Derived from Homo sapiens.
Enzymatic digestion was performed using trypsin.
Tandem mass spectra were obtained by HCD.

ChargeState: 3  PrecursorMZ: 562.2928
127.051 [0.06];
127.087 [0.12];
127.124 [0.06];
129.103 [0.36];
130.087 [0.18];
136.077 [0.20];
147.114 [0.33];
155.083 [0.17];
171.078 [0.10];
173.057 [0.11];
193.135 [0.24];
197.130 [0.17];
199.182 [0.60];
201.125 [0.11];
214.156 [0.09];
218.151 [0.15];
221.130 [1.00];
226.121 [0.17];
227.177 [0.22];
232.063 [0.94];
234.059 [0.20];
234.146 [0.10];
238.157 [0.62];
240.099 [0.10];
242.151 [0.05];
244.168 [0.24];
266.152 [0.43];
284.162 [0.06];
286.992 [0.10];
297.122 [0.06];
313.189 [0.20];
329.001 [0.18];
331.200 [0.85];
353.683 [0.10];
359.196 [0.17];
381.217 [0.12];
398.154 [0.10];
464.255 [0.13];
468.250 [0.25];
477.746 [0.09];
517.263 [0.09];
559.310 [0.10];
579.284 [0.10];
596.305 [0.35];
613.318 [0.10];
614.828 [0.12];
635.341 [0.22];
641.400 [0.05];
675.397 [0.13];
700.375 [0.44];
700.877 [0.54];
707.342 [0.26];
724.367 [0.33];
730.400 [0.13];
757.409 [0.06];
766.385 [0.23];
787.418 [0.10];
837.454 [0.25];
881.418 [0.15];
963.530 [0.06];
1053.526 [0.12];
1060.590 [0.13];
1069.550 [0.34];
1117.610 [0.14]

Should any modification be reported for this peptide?
Yes. What should be reported: carbamylation on the N-terminus and deamidation on Q1.

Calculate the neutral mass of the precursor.
Computed: 1683.857 Da. Method: (m/z − 1.00728) × 3.

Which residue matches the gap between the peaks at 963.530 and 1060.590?
A gap of 97.060 fits proline (P), residue mass 97.053.

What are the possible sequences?
- (carb)-Q(deam)LGPQGPPHLVADPSK (prob. 85%)

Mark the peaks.
  129.103 y1-H2O
  130.087 y1-NH3
  147.114 y1
  173.057 b1
  234.146 y2
  313.189 y3-H2O
  331.200 y3
  517.263 y5
  559.310 y11^2
  614.828 y12-NH3^2
  700.375 y14^2
  700.877 y14^2 13C
  963.530 y9
  1060.590 y10
  1069.550 b10
  1117.610 y11
Likely interfering peptide: LISSTESELQQSYAK (3+, m/z 561.95): y2 218.151, b2 227.177, y3 381.217, y4 468.250, y5 596.305, y6 724.367, y7 837.454, y9 1053.526